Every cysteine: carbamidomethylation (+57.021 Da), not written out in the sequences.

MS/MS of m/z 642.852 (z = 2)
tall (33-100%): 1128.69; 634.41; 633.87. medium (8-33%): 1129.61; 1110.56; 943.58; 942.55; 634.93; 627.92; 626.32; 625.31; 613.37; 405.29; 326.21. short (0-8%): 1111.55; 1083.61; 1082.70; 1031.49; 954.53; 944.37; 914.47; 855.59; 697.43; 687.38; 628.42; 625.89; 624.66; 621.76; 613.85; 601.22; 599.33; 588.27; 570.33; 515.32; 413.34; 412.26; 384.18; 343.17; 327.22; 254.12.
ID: RPSASVVSASPAR [99%]
Mods: none; Theoretical neutral mass: 1283.6946 Da; Cleavages seen: 6 of 12; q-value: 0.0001; From protein: ATP-grasp domain-containing protein (AB1Y20_018302, A0AB34JRC0); Protein positions: 53-65; Order not shown by the fragments: S3-V6, S8-S10, P11-A12
Fragment assignments:
254.12: b2
326.21: y3-NH3
343.17: y3
384.18: a4
413.34: y4-NH3
588.27: y6
633.87: precursor-H2O++
687.38: y7
697.43: b7
914.47: a10
942.55: b10
943.58: b10 isotope
1031.49: y11
1082.70: a12
1110.56: b12
1128.69: y12
1129.61: y12 isotope

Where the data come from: Sample source (organism): Prymnesium parvum. Bottom-up label-free proteomics of the haptophyte alga Prymnesium parvum strain 12B1, aimed at finding tryptic peptides that confirm expression of the putative giant PKZILLA polyketide synthase proteins. One cell pellet was digested and injected three times as technical replicates. Sample conditions: strain: 12B1; material: lyophilized cell pellet; extract: tryptic peptides (urea/SDS lysate). Digestion was done with trypsin. Data were collected with CID fragmentation on Orbitrap Fusion. Fragment tolerance: 0.5 m/z.